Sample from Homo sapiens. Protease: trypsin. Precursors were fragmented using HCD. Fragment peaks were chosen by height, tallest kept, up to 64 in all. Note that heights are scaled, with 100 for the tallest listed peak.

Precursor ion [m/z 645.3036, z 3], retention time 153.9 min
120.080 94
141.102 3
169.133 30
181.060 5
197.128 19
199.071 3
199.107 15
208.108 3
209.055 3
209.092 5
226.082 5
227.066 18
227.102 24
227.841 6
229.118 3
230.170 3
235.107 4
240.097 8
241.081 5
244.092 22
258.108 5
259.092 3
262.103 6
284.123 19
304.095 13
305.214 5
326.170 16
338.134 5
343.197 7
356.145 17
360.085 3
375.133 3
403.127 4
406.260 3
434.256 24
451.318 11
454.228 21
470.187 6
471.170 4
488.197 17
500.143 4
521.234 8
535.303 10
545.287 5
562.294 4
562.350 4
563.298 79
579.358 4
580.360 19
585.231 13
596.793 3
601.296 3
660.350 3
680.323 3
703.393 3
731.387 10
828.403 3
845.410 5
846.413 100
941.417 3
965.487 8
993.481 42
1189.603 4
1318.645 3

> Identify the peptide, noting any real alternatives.
[+304.2071]-EEPADFPVEQPEEN
Assignment confidence: 0.99
Lower-ranked matches: none

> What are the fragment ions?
{"262.103": "y2", "488.197": "y4", "941.417": "y8", "434.256": "b1", "563.298": "b2", "660.350": "b3", "731.387": "b4", "846.413": "b5", "993.481": "b6", "1189.603": "b8", "1318.645": "b9", "244.092": "y2-H2O", "470.187": "y4-H2O", "471.170": "y4-NH3", "545.287": "b2-H2O", "828.403": "b5-H2O", "406.260": "a1", "535.303": "a2", "703.393": "a4", "965.487": "a6", "169.133": "internal PV-CO", "197.128": "internal PV", "199.107": "internal EP-CO", "209.092": "internal EP-H2O", "227.102": "internal EP", "229.118": "internal VE", "240.097": "internal EQ-H2O", "241.081": "internal EE-H2O", "258.108": "internal EQ", "259.092": "internal EE", "284.123": "internal PAD", "326.170": "internal PVE", "338.134": "internal PEE-H2O", "356.145": "internal PEE", "454.228": "internal PVEQ", "680.323": "internal PVEQPE", "120.080": "immonium F", "305.214": "whole tag"}

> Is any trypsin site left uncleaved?
None present.

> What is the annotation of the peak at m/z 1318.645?
m/z 1318.645 is due to b9, that is, the first 9 residues (EEPADFPVE), charge 1+.

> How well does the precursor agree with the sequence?
Expected m/z 645.3044; deviation -1.2 ppm.

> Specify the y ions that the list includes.
y2, y4 and y8.